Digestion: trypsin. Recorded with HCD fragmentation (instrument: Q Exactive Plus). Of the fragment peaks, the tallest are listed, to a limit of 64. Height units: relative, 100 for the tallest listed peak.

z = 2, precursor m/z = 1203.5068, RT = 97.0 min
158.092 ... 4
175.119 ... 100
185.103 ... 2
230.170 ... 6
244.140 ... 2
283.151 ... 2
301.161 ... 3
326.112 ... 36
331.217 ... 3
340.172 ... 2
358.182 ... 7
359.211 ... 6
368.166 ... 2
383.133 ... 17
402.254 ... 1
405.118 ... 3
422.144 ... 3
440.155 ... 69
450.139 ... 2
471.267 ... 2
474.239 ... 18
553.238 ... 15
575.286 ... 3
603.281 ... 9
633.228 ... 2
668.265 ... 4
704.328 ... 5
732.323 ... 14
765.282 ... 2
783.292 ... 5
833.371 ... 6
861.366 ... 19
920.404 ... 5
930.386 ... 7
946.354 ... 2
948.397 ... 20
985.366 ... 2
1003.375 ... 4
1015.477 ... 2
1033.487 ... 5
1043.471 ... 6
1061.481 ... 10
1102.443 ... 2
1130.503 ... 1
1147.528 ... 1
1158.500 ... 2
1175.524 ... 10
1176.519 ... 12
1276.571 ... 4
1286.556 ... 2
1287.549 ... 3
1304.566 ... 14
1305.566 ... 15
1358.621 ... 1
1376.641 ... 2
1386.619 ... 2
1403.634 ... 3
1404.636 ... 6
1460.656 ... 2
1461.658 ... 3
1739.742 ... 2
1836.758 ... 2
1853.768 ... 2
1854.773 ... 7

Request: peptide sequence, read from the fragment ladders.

The precursor at m/z 1203.5068, charge 2+, has a neutral mass of 2404.999 Da.

Here is the y series, read from the C-terminus and starting from water plus a proton (19.018):
y1 175.119: +156.101 = R
y2 326.112: +150.993 = C(+47.98)
y3 383.133: +57.021 = G
y4 440.155: +57.022 = G
y5 553.238: +113.083 = L/I
y6 668.265: +115.027 = D
y7 783.292: +115.027 = D
y8 946.354: +163.062 = Y
y9 1003.375: +57.021 = G
y10 1102.443: +99.068 = V
From: last y ion; to: whole peptide (MH+); difference: 1303.56 = an open gap

Here is the b series, read from the N-terminus and starting from a proton (1.007):
b1 359.211: +358.204 = E with the terminal +229.16
b2 474.239: +115.028 = D
b3 603.281: +129.042 = E
b4 732.323: +129.042 = E
b5 861.366: +129.043 = E
b6 948.397: +87.031 = S
b7 1061.481: +113.084 = L/I
b8 1175.524: +114.043 = N
b9 1304.566: +129.042 = E
b10 1403.634: +99.068 = V
b11 1460.656: +57.022 = G
b(n) 1853.768: +393.112 = an open gap

Record: peptide [+229.1629]-EDEEESLNEVGYDDIGGC[+47.9847]R, matched; mass 2405.002 Da, calculated. The masses do not tell L from I, so that choice is not read from the ladders.

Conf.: fairly high
Ion assignments:
175.119  y1+
440.155  y4+
326.112  y2+
948.397  b6+
861.366  b5+
474.239  b2+
383.133  y3+
1305.566  b9+ isotope
553.238  y5+
1304.566  b9+
732.323  b4+
1176.519  b8+ isotope
1175.524  b8+
1061.481  b7+
603.281  b3+
930.386  b6-H2O+
230.170  whole tag
833.371  a5+
359.211  b1+
1404.636  b10+ isotope
1043.471  b7-H2O+
920.404  a6+
1033.487  a7+
783.292  y7+
704.328  a4+
668.265  y6+
1003.375  y9+
1276.571  a9+
158.092  y1-NH3+
1403.634  b10+
1461.658  b11+ isotope
575.286  a3+
1287.549  b9-NH3+
422.144  y4-H2O+
331.217  a1+
1836.758  b14-NH3+
765.282  y7-H2O+
1853.768  b14+
1460.656  b11+
1158.500  b8-NH3+
1286.556  b9-H2O+
1386.619  b10-NH3+
946.354  y8+
985.366  y9-H2O+
1102.443  y10+
1147.528  a8+